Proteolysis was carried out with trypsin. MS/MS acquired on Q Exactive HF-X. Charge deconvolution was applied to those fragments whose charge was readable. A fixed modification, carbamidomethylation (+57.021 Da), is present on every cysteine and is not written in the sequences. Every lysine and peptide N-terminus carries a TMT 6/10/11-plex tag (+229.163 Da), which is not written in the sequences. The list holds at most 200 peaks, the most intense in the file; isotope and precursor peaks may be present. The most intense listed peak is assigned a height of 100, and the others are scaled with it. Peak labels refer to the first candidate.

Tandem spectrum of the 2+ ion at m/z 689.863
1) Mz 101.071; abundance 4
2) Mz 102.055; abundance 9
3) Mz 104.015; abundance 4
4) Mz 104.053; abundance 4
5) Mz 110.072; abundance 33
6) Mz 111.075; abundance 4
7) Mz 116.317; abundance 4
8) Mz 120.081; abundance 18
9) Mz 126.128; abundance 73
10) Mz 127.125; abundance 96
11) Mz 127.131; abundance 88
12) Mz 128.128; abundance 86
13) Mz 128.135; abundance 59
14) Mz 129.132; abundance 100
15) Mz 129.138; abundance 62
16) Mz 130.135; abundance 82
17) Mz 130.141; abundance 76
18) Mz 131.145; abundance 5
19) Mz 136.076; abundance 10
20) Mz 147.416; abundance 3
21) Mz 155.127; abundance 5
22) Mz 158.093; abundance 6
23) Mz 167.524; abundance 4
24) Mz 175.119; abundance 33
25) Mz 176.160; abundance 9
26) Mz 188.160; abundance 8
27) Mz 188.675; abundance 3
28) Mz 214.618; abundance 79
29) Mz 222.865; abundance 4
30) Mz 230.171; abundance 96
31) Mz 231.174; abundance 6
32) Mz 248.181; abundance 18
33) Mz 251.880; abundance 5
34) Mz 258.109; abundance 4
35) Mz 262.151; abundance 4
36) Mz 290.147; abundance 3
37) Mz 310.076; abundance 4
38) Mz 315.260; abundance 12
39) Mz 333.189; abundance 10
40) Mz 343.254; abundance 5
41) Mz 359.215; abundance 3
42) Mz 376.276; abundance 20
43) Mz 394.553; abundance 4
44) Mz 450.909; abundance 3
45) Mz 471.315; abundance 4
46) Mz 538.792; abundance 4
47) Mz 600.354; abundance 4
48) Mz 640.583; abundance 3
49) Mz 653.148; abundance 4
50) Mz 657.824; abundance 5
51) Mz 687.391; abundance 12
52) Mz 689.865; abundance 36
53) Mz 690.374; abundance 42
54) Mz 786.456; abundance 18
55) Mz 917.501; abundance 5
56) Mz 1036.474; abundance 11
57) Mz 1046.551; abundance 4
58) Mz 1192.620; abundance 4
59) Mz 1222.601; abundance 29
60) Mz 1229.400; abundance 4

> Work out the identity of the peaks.
y1 +R at 175.12 | y2 +S at 262.15 | y3 +A at 333.19 | y9 at 1036.47 | b1 +L at 343.25 | b2 +Q at 471.32 | b3 +E at 600.35 | b4 +S at 687.39 | b5 +V at 786.46 | b6 +M at 917.50 | b7 +E at 1046.55 | y1-NH3 at 158.09 | a1 at 315.26 | precursor²⁺ at 689.87 | Q immonium at 101.07 | E immonium at 102.06 | M immonium at 104.05 | cleaved tag at 230.17 | tag reporter at 126.13 | tag reporter at 127.13 | tag reporter at 127.13 | tag reporter at 128.13 | tag reporter at 128.14 | tag reporter at 129.13 | tag reporter at 129.14 | tag reporter at 130.14 | tag reporter at 130.14 | tag reporter at 131.15 | cleaved tag 13C at 231.17

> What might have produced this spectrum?
LQESVMEASR - very strong